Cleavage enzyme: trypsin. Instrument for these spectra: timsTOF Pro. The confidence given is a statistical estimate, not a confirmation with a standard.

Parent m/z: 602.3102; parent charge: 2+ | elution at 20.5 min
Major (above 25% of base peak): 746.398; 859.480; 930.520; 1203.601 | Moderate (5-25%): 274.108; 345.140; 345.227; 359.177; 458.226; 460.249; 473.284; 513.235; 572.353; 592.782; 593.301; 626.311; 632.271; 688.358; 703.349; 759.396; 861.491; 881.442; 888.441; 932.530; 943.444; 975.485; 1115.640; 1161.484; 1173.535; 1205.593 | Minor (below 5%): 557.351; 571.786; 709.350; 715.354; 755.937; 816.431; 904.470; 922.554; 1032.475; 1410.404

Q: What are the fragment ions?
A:
- y_3, 345.227
- y_4, 473.284
- y_5, 572.353
- y_6, 746.398
- y_7, 859.480
- y_8, 930.520
- b_4, 345.140
- b_5, 458.226
- b_6, 632.271
- p-H2O(2+), 593.301
- int(ALC(pam)), 359.177

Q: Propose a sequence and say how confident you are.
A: SGEALC(pam)VQGLR [high, 90%]

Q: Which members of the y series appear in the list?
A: y3, y4, y5, y6, y7 and y8.

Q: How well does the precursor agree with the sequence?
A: The theoretical value, m/z 602.3112, yields a relative error of -1.6 ppm.

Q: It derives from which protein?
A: ABC transporter domain-containing protein (L914_07844, W2NIB9), residues 684 to 694; the same sequence is also encoded elsewhere (other genes: 3).